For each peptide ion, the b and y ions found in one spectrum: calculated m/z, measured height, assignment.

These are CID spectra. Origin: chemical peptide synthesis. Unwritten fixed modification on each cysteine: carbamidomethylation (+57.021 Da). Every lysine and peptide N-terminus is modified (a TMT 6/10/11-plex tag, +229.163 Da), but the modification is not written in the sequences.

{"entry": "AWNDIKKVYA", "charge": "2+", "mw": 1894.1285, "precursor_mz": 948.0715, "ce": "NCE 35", "mz": [301.21, 487.29, 533.85, 590.40, 593.85, 601.33, 647.91, 704.93, 709.44, 716.36, 772.48, 797.97, 822.02, 829.44, 903.55, 1066.70, 1179.79, 1186.70, 1294.81, 1408.86, 1594.94], "ab": [5, 7, 2, 36, 4, 8, 7, 4, 13, 70, 79, 16, 100, 9, 63, 16, 50, 13, 7, 9, 9], "assignment": ["b1", "b2", "y5^2", "y6^2", "b6^2", "b3", "y7^2", "y8^2", "y4", "b4", "b7^2", "y9^2", "b8^2", "b5", "b9^2", "y5", "y6", "b6", "y7", "y8", "y9"]}

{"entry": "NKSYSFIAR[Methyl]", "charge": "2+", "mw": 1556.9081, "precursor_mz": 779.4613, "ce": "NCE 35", "mz": [344.21, 373.26, 476.29, 520.32, 593.34, 607.36, 649.88, 685.40, 701.47, 770.42, 788.50, 857.45, 951.57, 1038.60, 1185.67, 1214.71, 1298.75, 1369.79], "ab": [4, 2, 6, 28, 86, 11, 94, 100, 40, 54, 3, 8, 5, 5, 8, 7, 13, 27], "assignment": ["b1", "y3", "b4^2", "y4", "b6^2", "y5", "b7^2", "b8^2", "b2", "y6", "b3", "y7", "b4", "b5", "b6", "y8", "b7", "b8"]}

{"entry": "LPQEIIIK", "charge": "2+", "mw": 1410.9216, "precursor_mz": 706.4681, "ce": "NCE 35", "mz": [343.25, 376.28, 440.31, 489.36, 535.34, 568.37, 602.44, 697.41, 715.53, 810.49, 844.57, 923.58, 972.63, 1036.66, 1069.68], "ab": [37, 15, 2, 17, 9, 8, 16, 34, 10, 9, 8, 9, 2, 9, 100], "assignment": ["b1", "y1", "b2", "y2", "y7^2", "b3", "y3", "b4", "y4", "b5", "y5", "b6", "y6", "b7", "y7"]}

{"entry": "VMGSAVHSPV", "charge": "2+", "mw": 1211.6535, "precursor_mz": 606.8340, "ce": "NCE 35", "mz": [215.14, 302.17, 439.23, 442.72, 456.25, 499.77, 548.29, 675.37, 774.44, 911.50, 998.53], "ab": [7, 5, 3, 2, 22, 100, 4, 3, 18, 10, 17], "assignment": ["y2", "y3", "y4", "y9^2", "b7^2", "b8^2", "b9^2", "b5", "b6", "b7", "b8"]}

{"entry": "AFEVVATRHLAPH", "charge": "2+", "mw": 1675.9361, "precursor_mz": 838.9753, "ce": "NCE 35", "mz": [253.13, 301.21, 324.17, 416.23, 437.25, 448.28, 501.29, 550.82, 552.32, 574.31, 577.32, 615.34, 620.85, 676.39, 677.40, 688.88, 712.91, 730.41, 761.44, 775.46, 831.46, 846.49, 902.50, 947.54, 1001.56, 1100.63, 1103.64, 1229.67, 1240.70, 1353.78, 1376.74, 1424.82, 1521.87], "ab": [9, 13, 6, 7, 1, 7, 1, 1, 7, 7, 28, 6, 14, 30, 41, 4, 88, 14, 29, 100, 7, 7, 20, 4, 17, 17, 10, 9, 6, 16, 9, 48, 10], "assignment": ["y2", "b1", "y3", "y7^2", "y4", "b2", "y9^2", "y10^2", "b8^2", "y5", "b3", "y11^2", "b9^2", "b4", "b10^2", "y12^2", "b11^2", "y6", "b12^2", "b5", "y7", "b6", "y8", "b7", "y9", "y10", "b8", "y11", "b9", "b10", "y12", "b11", "b12"]}

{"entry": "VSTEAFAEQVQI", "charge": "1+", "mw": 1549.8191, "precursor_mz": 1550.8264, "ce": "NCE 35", "mz": [517.32, 646.36, 717.40, 864.47, 935.50, 1064.55, 1192.60, 1291.67, 1419.73], "ab": [4, 26, 29, 47, 41, 68, 100, 90, 59], "assignment": ["b3", "b4", "b5", "b6", "b7", "b8", "b9", "b10", "b11"]}

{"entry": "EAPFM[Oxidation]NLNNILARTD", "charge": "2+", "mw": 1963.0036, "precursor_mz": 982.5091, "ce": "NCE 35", "mz": [359.21, 391.19, 401.72, 430.25, 458.75, 462.23, 527.30, 572.31, 575.31, 645.83, 674.37, 688.40, 719.36, 767.89, 802.44, 803.41, 821.41, 865.47, 915.99, 916.48, 935.45, 1029.57, 1048.53, 1143.61, 1162.58, 1276.62, 1290.65, 1389.70, 1437.72, 1502.79, 1534.77, 1573.82, 1605.81, 1729.93], "ab": [26, 3, 8, 32, 1, 9, 4, 3, 15, 2, 15, 10, 2, 5, 25, 18, 10, 34, 100, 59, 16, 6, 6, 11, 4, 5, 5, 8, 4, 5, 24, 3, 9, 1], "assignment": ["b1", "y3", "y7^2", "b2", "y8^2", "y4", "b3", "y10^2", "y5", "y11^2", "b4", "y6", "y12^2", "y13^2", "y7", "y14^2", "b5", "b13^2", "b14^2", "y8", "b6", "y9", "b7", "y10", "b8", "b9", "y11", "b10", "y12", "b11", "y13", "b12", "y14", "b13"]}

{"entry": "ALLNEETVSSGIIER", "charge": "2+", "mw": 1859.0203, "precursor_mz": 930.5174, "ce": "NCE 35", "mz": [301.21, 304.16, 414.29, 417.25, 430.75, 527.38, 530.33, 587.35, 641.42, 674.38, 761.42, 770.46, 860.48, 899.50, 961.53, 1000.55, 1090.57, 1099.62, 1186.65, 1219.62, 1273.68, 1330.71, 1333.66, 1443.79, 1446.74, 1556.87, 1559.83, 1685.92], "ab": [45, 2, 80, 8, 9, 66, 4, 19, 49, 22, 72, 63, 30, 78, 73, 47, 70, 42, 20, 48, 7, 19, 100, 16, 70, 14, 44, 33], "assignment": ["b1", "y2", "b2", "y3", "y8^2", "b3", "y4", "y5", "b4", "y6", "y7", "b5", "y8", "b6", "y9", "b7", "y10", "b8", "b9", "y11", "b10", "b11", "y12", "b12", "y13", "b13", "y14", "b14"]}

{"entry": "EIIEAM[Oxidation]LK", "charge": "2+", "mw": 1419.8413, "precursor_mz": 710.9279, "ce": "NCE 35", "mz": [359.21, 376.28, 472.30, 489.36, 585.38, 636.40, 714.42, 785.46, 836.47, 932.50, 949.56, 1045.58, 1062.64], "ab": [92, 47, 100, 46, 99, 26, 24, 43, 53, 21, 58, 24, 47], "assignment": ["b1", "y1", "b2", "y2", "b3", "y3", "b4", "b5", "y5", "b6", "y6", "b7", "y7"]}

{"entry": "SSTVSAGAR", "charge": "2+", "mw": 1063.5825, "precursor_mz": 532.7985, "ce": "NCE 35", "mz": [175.12, 303.18, 317.20, 374.21, 374.70, 404.23, 461.25, 505.28, 560.32, 604.35, 661.36, 691.38, 748.39, 762.42, 819.44, 890.48], "ab": [24, 3, 4, 6, 9, 3, 7, 12, 6, 12, 4, 16, 12, 12, 18, 100], "assignment": ["y1", "y3", "b1", "y4", "y8^2", "b2", "y5", "b3", "y6", "b4", "y7", "b5", "y8", "b6", "b7", "b8"]}

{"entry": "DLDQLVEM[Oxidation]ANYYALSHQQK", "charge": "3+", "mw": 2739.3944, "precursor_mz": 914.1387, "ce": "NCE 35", "mz": [345.20, 376.28, 385.23, 428.75, 458.28, 485.29, 504.33, 520.81, 573.31, 602.34, 632.39, 701.37, 769.45, 776.41, 814.45, 849.93, 856.48, 963.98, 969.57, 1040.60, 1042.56, 1084.55, 1119.04, 1183.07, 1189.60, 1198.61, 1203.67, 1260.63, 1366.73, 1374.68, 1537.74], "ab": [4, 17, 4, 8, 4, 4, 17, 8, 33, 8, 29, 21, 100, 4, 46, 8, 50, 4, 25, 29, 29, 12, 17, 12, 4, 4, 17, 12, 4, 4, 4], "assignment": ["b1", "y1", "y4^2", "y5^2", "b2", "y6^2", "y2", "y7^2", "b3", "y8^2", "y3", "b4", "y4", "y11^2", "b5", "y12^2", "y5", "y14^2", "y6", "y7", "b7", "y16^2", "b17^2", "b18^2", "b8", "y18^2", "y8", "b9", "y9", "b10", "b11"]}

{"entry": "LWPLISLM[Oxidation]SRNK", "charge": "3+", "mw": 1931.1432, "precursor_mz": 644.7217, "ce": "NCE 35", "mz": [343.25, 529.33, 626.39, 702.42, 721.92, 778.94, 795.46, 880.49, 993.57], "ab": [33, 33, 50, 50, 17, 67, 33, 100, 100], "assignment": ["b1", "b2", "b3", "y10^2", "b10^2", "b11^2", "y11^2", "y5", "y6"]}

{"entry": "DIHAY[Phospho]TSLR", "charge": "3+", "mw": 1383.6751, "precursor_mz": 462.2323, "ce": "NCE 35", "mz": [175.12, 288.20, 298.17, 333.69, 345.20, 375.24, 395.68, 455.21, 464.21, 476.28, 505.73, 520.75, 549.25, 595.34, 605.79, 666.38, 719.31, 790.35], "ab": [7, 3, 40, 12, 100, 7, 45, 11, 2, 23, 3, 66, 4, 31, 1, 1, 24, 47], "assignment": ["y1", "y2", "b3^2", "b4^2", "b1", "y3", "y6^2", "b5^2", "y7^2", "y4", "b6^2", "y8^2", "b7^2", "b3", "b8^2", "b4", "y5", "y6"]}

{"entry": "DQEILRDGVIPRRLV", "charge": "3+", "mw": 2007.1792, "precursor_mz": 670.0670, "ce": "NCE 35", "mz": [231.17, 345.20, 387.27, 455.30, 473.26, 492.79, 512.82, 543.37, 550.30, 590.87, 602.30, 628.35, 640.43, 647.41, 684.89, 703.95, 715.38, 733.41, 753.51, 768.47, 811.46, 828.47, 832.50, 889.52, 909.60, 946.06, 984.57, 1024.63, 1099.59, 1180.73], "ab": [4, 44, 19, 100, 7, 22, 15, 22, 70, 7, 59, 15, 30, 19, 11, 19, 15, 7, 7, 7, 41, 11, 37, 22, 41, 4, 7, 7, 37, 7], "assignment": ["y2", "b1", "y3", "y8^2", "b2", "b6^2", "y9^2", "y4", "b7^2", "y10^2", "b3", "b9^2", "y5", "y11^2", "b10^2", "y12^2", "b4", "b11^2", "y6", "y13^2", "b12^2", "b5", "y14^2", "b13^2", "y8", "b14^2", "b6", "y9", "b7", "y10"]}